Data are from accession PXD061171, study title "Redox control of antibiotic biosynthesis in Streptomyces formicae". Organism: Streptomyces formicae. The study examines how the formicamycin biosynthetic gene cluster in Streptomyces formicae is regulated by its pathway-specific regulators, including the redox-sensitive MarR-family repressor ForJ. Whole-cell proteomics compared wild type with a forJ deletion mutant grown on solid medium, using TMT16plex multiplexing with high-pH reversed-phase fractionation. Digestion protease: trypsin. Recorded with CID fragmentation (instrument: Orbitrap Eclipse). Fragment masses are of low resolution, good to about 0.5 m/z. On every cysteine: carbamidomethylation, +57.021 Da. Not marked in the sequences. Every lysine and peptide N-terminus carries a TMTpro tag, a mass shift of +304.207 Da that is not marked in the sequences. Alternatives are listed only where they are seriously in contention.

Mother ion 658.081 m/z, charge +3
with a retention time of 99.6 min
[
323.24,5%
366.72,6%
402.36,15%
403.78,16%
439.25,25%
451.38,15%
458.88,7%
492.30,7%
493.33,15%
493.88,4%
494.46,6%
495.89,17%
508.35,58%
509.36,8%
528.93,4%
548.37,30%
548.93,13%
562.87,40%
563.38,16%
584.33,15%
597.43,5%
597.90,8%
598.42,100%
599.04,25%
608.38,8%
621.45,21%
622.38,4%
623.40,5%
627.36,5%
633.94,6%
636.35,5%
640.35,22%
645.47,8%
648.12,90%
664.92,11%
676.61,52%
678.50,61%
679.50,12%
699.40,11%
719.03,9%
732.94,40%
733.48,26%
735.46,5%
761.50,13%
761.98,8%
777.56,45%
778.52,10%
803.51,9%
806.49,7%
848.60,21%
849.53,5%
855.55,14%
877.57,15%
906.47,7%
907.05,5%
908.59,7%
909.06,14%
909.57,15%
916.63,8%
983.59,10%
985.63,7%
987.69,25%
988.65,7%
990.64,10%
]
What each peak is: 451.38 (y1 +K) | 508.35 (y2 +G) | 621.45 (y3 +L) | 678.50 (y4 +G) | 777.56 (y5 +V) | 848.60 (y6 +A) | 985.63 (y7 +H) | 493.33 (y7++) | 528.93 (y8++ +A) | 548.37 (b3 +TAA) | 803.51 (b6 +LAA) | 916.63 (b7 +L) | 458.88 (b7++) | 987.69 (b8 +A) | 562.87 (b9++ +H) | 598.42 (b10++ +A) | 648.12 (b11++ +V) | 676.61 (b12++ +G) | 732.94 (b13++ +L) | 761.50 (b14++ +G) | 509.36 (y2 iso1) | 622.38 (y3 iso1) | 679.50 (y4 iso1) | 778.52 (y5 iso1) | 849.53 (y6 iso1) | 988.65 (b8 iso1)
Top hit: TAALAALAHAVGLGK (confident)
Mods: only the fixed ones; Chemical formula: C77[13C]14H156N20[15N]4O23; Bonds covered: 10 of 14